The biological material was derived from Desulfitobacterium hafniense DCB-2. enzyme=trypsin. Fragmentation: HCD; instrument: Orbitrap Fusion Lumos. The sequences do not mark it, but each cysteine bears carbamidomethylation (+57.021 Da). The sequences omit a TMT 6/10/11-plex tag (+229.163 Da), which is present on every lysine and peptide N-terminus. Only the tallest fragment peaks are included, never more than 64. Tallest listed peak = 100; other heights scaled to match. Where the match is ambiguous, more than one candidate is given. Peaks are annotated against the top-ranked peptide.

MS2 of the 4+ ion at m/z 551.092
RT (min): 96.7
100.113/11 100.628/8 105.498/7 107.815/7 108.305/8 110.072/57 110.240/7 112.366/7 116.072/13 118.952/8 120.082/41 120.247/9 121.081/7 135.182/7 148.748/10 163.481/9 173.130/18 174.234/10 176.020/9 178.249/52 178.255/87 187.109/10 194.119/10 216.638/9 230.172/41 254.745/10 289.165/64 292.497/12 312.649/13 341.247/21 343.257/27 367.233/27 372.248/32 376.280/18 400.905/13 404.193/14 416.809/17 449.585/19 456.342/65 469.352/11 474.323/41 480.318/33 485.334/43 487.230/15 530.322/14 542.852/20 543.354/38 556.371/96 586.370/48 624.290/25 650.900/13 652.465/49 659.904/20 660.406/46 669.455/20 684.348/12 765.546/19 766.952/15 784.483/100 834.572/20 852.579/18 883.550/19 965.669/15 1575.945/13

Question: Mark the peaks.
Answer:
y1 +K	376.28
y3^2 +VK	416.81
y4^2 +D	474.32
y5^2 +H	542.85
y6^2 +S	586.37
y7^2 +F	659.90
y9^2 +DV	766.95
b2 +AA	372.25
b3 +L	485.33
b4 +A	556.37
b5 +L	669.46
b6 +D	784.48
b7 +V	883.55
y7-H2O^2	650.90
imm. H	110.07
imm. F	120.08
whole tag	230.17

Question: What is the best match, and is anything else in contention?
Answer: AALALDVFSHDVKK
Posterior probability: 0.99

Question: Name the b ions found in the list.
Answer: b2, b3, b4, b5, b6 and b7.

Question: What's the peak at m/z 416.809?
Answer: It is y3^2 at m/z 416.809: the last 3 residues (VKK), charge 2+.